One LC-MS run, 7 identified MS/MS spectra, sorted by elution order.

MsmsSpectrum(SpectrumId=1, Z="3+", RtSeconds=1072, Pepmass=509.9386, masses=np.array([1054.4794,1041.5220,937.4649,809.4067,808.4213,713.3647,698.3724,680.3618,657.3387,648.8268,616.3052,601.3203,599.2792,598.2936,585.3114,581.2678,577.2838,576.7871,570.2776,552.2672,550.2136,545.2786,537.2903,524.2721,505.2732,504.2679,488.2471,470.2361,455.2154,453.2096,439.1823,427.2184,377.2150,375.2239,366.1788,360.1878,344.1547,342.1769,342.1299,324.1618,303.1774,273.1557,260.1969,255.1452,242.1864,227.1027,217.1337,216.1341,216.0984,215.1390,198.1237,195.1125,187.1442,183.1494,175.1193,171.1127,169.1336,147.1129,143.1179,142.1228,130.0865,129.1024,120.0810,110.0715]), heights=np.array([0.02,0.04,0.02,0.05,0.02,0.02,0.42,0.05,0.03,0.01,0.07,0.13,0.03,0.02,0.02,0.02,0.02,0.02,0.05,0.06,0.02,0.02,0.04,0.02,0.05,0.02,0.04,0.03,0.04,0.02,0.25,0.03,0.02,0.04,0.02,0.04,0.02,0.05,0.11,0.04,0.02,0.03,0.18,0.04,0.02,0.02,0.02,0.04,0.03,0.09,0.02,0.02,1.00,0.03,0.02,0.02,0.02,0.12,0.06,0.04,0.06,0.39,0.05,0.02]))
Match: TLGSKSQQPPEDIK, probability 99%
Matched peaks:
| m/z | ion |
|---|---|
| 129.1024 | y1-H2O |
| 130.0865 | y1-NH3 |
| 143.1179 | internal LG-CO |
| 147.1129 | y1 |
| 171.1127 | internal LG |
| 187.1442 | a2 |
| 195.1125 | internal PP |
| 198.1237 | internal SK-H2O |
| 215.1390 | b2 |
| 216.0984 | internal SQ |
| 216.1341 | internal SK |
| 227.1027 | internal PE |
| 242.1864 | y2-H2O |
| 255.1452 | internal GSK-H2O |
| 260.1969 | y2 |
| 273.1557 | internal GSK |
| 342.1299 | internal PED |
| 344.1547 | internal SQQ |
| 360.1878 | internal GSKS |
| 375.2239 | y3 |
| 439.1823 | internal PPED |
| 455.2154 | internal PEDI |
| 504.2679 | y4 |
| 552.2672 | internal PPEDI |
| 585.3114 | y10++ |
| 601.3203 | y5 |
| 648.8268 | y12-NH3++ |
| 657.3387 | y12++ |
| 680.3618 | y6-H2O |
| 698.3724 | y6 |
| 808.4213 | y7-H2O |
| 809.4067 | y7-NH3 |
| 937.4649 | y8-NH3 |
| 1041.5220 | y9 |

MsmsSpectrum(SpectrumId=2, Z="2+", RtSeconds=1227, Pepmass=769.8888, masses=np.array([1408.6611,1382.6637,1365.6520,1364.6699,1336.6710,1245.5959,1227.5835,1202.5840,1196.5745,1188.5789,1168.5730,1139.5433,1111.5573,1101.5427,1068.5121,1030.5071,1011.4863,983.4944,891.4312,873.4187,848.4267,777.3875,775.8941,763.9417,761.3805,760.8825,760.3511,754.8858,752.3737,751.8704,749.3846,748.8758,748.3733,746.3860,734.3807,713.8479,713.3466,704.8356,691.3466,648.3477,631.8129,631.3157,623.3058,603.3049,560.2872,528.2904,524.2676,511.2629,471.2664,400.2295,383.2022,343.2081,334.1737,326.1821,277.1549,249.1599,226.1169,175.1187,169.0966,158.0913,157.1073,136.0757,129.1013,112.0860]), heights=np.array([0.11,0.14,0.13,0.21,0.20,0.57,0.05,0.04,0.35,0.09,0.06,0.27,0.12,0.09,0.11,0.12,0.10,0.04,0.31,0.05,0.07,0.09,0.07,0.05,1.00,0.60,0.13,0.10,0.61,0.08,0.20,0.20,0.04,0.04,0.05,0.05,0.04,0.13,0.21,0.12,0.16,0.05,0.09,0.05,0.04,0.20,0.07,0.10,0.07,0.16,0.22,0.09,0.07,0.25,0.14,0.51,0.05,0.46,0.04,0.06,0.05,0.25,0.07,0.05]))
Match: LYGSAREAYGAGPAR, probability 99%
Matched peaks:
| m/z | ion |
|---|---|
| 112.0860 | imm(R-NH3) |
| 136.0757 | imm(Y) |
| 157.1073 | y1-H2O |
| 158.0913 | y1-NH3 |
| 169.0966 | internal PA |
| 175.1187 | y1 |
| 226.1169 | internal AGP |
| 249.1599 | a2 |
| 277.1549 | b2 |
| 326.1821 | y3-NH3 |
| 334.1737 | b3 |
| 343.2081 | y3 |
| 383.2022 | y4-NH3 |
| 400.2295 | y4 |
| 471.2664 | y5 |
| 511.2629 | y6-NH3 |
| 524.2676 | y10++ |
| 528.2904 | y6 |
| 603.3049 | y12++ |
| 623.3058 | y13-NH3++ |
| 631.3157 | b6-NH3 |
| 631.8129 | y13++ |
| 648.3477 | b6 |
| 691.3466 | y7 |
| 704.8356 | y14-NH3++ |
| 713.3466 | y14++ |
| 713.8479 | y14++ isotope |
| 760.8825 | parent-H2O++ |
| 761.3805 | parent-NH3++ |
| 777.3875 | b7 |
| 848.4267 | b8 |
| 873.4187 | y9-H2O |
| 891.4312 | y9 |
| 983.4944 | a9 |
| 1011.4863 | b9 |
| 1030.5071 | y10-NH3 |
| 1068.5121 | b10 |
| 1101.5427 | y11-NH3 |
| 1111.5573 | a11 |
| 1139.5433 | b11 |
| 1168.5730 | a12 |
| 1188.5789 | y12-NH3 |
| 1196.5745 | b12 |
| 1245.5959 | y13-NH3 |
| 1336.6710 | a14 |
| 1364.6699 | b14 |
| 1408.6611 | y14-NH3 |

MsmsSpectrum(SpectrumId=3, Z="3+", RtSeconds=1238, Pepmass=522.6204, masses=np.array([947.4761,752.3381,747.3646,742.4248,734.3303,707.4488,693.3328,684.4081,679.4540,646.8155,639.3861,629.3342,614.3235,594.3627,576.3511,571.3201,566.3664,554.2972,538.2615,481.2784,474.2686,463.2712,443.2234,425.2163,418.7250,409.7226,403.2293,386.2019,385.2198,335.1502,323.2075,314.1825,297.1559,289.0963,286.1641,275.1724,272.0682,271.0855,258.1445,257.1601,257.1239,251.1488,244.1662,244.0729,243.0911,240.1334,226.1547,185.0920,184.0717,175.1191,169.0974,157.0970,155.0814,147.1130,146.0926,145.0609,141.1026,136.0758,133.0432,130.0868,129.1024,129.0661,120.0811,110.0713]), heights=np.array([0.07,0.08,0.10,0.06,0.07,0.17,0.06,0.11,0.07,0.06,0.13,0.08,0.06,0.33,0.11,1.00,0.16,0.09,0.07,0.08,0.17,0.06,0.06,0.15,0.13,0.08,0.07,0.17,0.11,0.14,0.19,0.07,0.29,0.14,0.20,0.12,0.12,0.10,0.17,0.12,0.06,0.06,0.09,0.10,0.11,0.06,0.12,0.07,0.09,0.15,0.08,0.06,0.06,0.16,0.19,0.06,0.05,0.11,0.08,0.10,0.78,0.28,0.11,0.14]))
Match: QC[+57.0215]PPKGTIIPAQQK, probability 99%
Matched peaks:
| m/z | ion |
|---|---|
| 129.1024 | y1-H2O |
| 130.0868 | y1-NH3 |
| 133.0432 | imm(C(cam)) |
| 147.1130 | y1 |
| 257.1601 | y2-H2O |
| 258.1445 | y2-NH3 |
| 271.0855 | b2-H2O |
| 272.0682 | b2-NH3 |
| 275.1724 | y2 |
| 286.1641 | y5++ |
| 289.0963 | b2 |
| 297.1559 | internal PAQ |
| 323.2075 | internal PPK |
| 385.2198 | y3-H2O |
| 386.2019 | y3-NH3 |
| 403.2293 | y3 |
| 425.2163 | internal PAQQ |
| 474.2686 | y4 |
| 481.2784 | internal PPKGT |
| 554.2972 | y5-NH3 |
| 571.3201 | y5 |
| 594.3627 | internal PPKGTI |
| 639.3861 | y12++ |
| 684.4081 | y6 |
| 752.3381 | b7-NH3 |

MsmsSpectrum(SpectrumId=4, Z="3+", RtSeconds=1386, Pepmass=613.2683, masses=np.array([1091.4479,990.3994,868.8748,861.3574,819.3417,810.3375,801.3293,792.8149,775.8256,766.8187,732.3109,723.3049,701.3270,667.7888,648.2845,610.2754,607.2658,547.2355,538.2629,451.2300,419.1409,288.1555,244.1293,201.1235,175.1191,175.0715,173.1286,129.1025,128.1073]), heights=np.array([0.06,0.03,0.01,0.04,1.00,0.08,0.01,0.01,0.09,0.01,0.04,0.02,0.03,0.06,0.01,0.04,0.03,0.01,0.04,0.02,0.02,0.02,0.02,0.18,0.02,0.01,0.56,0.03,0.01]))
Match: TVSSEDKTEC[+57.0215]YSFER, probability 99%
Matched peaks:
| m/z | ion |
|---|---|
| 173.1286 | a2 |
| 175.0715 | internal SS |
| 175.1191 | y1 |
| 201.1235 | b2 |
| 244.1293 | internal DK |
| 288.1555 | b3 |
| 419.1409 | internal SSED |
| 451.2300 | y3 |
| 538.2629 | y4 |
| 607.2658 | parent-H2O+++ |
| 610.2754 | y9++ |
| 667.7888 | y10++ |
| 701.3270 | y5 |
| 723.3049 | y11-H2O++ |
| 732.3109 | y11++ |
| 766.8187 | y12-H2O++ |
| 775.8256 | y12++ |
| 810.3375 | y13-H2O++ |
| 819.3417 | y13++ |
| 861.3574 | y6 |
| 868.8748 | y14++ |
| 990.3994 | y7 |
| 1091.4479 | y8 |

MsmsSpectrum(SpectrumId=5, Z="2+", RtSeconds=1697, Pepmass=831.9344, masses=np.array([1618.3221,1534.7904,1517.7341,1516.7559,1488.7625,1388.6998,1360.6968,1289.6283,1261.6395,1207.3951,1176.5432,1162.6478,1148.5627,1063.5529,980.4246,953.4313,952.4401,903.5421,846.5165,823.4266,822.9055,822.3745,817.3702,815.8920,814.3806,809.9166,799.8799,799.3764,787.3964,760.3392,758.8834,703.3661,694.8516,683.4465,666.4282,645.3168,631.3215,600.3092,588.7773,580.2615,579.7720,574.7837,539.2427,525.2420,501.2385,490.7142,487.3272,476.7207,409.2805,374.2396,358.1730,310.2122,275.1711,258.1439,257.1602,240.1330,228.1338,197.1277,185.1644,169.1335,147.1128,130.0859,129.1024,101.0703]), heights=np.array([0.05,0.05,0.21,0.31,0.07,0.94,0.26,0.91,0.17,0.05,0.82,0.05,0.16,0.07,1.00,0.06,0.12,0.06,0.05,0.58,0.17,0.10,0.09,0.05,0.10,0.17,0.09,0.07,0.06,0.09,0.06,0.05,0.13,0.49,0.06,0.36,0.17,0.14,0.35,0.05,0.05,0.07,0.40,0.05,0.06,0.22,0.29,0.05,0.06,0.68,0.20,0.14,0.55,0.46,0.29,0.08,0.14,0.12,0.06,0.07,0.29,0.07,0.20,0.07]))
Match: TRNEVC[+57.0215]GYPVIVQK, probability 99%
Matched peaks:
| m/z | ion |
|---|---|
| 101.0703 | imm(Q) |
| 129.1024 | y1-H2O |
| 130.0859 | y1-NH3 |
| 147.1128 | y1 |
| 169.1335 | internal PV-CO |
| 197.1277 | internal PV |
| 228.1338 | internal VQ |
| 257.1602 | y2-H2O |
| 258.1439 | y2-NH3 |
| 275.1711 | y2 |
| 310.2122 | internal PVI |
| 374.2396 | y3 |
| 409.2805 | internal PVIV |
| 487.3272 | y4 |
| 490.7142 | b8++ |
| 501.2385 | b4 |
| 539.2427 | b9++ |
| 579.7720 | b10-H2O++ |
| 580.2615 | b10-NH3++ |
| 588.7773 | b10++ |
| 600.3092 | b5 |
| 645.3168 | b11++ |
| 683.4465 | y6 |
| 694.8516 | b12++ |
| 703.3661 | y12++ |
| 758.8834 | b13++ |
| 760.3392 | b6 |
| 817.3702 | b7 |
| 823.4266 | parent-NH3++ |
| 846.5165 | y7 |
| 980.4246 | b8 |
| 1063.5529 | y9 |
| 1176.5432 | b10 |
| 1261.6395 | a11 |
| 1289.6283 | b11 |
| 1360.6968 | a12 |
| 1388.6998 | b12 |
| 1488.7625 | a13 |
| 1516.7559 | b13 |

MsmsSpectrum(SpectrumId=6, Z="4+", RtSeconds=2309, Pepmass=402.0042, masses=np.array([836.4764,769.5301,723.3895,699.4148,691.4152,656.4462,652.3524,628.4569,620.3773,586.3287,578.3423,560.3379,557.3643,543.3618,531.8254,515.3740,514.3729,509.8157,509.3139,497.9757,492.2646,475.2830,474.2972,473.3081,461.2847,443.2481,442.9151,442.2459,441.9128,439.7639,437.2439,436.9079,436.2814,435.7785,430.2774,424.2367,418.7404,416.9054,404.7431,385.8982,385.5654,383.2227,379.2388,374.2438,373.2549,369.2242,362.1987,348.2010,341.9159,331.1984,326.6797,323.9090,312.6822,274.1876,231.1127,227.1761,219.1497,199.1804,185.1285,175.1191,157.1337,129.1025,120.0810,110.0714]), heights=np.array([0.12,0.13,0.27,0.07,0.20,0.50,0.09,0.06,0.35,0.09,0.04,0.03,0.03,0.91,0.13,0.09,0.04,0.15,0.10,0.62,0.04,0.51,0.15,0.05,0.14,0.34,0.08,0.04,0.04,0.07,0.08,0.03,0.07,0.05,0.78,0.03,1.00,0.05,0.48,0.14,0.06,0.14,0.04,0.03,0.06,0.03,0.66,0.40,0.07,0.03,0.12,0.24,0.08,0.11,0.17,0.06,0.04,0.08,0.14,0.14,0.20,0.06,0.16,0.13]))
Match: IALRTSGHLLLGVVR, probability 99%
Matched peaks:
| m/z | ion |
|---|---|
| 110.0714 | imm(H) |
| 157.1337 | a2 |
| 175.1191 | y1 |
| 185.1285 | b2 |
| 199.1804 | internal LL-CO |
| 219.1497 | b4-NH3++ |
| 227.1761 | internal LL |
| 274.1876 | y2 |
| 373.2549 | y3 |
| 418.7404 | b8++ |
| 430.2774 | y4 |
| 474.2972 | y13+++ |
| 475.2830 | b9++ |
| 497.9757 | y14+++ |
| 531.8254 | b10++ |
| 543.3618 | y5 |
| 656.4462 | y6 |
| 699.4148 | b7 |
| 769.5301 | y7 |
| 836.4764 | b8 |

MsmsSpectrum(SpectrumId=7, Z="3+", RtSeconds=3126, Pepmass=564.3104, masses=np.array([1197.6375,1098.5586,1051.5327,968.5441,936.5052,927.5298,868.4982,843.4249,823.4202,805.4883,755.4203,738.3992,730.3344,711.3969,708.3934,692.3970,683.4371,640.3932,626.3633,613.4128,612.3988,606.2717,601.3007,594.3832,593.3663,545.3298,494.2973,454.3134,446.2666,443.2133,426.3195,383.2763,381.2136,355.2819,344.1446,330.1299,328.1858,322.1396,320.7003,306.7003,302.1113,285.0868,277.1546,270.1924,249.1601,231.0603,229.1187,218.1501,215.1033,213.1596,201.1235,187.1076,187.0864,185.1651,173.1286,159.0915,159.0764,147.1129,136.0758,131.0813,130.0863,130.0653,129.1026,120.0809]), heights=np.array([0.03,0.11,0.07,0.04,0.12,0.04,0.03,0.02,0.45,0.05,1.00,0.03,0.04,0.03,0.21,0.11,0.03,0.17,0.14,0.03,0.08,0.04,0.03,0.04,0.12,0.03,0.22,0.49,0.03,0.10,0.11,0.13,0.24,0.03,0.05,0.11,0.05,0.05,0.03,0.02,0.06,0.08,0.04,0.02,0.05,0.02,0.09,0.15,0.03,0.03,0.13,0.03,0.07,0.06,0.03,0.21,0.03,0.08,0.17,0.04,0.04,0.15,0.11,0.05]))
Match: RLLAWDLDDVLYAK, probability 99%
Matched peaks:
| m/z | ion |
|---|---|
| 129.1026 | y1-H2O |
| 130.0863 | y1-NH3 |
| 136.0758 | imm(Y) |
| 147.1129 | y1 |
| 159.0915 | imm(W) |
| 185.1651 | internal VL-CO |
| 187.1076 | internal DV-CO |
| 201.1235 | y2-NH3 |
| 213.1596 | internal VL |
| 215.1033 | internal DV |
| 218.1501 | y2 |
| 229.1187 | internal DL |
| 231.0603 | internal DD |
| 249.1601 | internal LY-CO |
| 270.1924 | b2 |
| 277.1546 | internal LY |
| 302.1113 | internal WD |
| 320.7003 | b5++ |
| 328.1858 | internal DVL |
| 330.1299 | internal DDV |
| 344.1446 | internal DLD |
| 355.2819 | a3 |
| 381.2136 | y3 |
| 383.2763 | b3 |
| 426.3195 | a4 |
| 443.2133 | internal LDDV |
| 454.3134 | b4 |
| 494.2973 | y4 |
| 593.3663 | y5 |
| 612.3988 | a5 |
| 640.3932 | b5 |
| 708.3934 | y6 |
| 738.3992 | b6-NH3 |
| 755.4203 | b6 |
| 823.4202 | y7 |
| 868.4982 | b7 |
| 936.5052 | y8 |
| 1051.5327 | y9 |
| 1098.5586 | b9 |
| 1197.6375 | b10 |

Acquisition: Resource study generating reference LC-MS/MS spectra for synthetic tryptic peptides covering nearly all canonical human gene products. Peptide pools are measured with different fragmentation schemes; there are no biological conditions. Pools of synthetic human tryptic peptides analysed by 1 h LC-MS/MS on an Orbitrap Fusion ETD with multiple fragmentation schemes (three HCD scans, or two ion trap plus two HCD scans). Ion dissociation was performed by HCD. Origin: chemical peptide synthesis.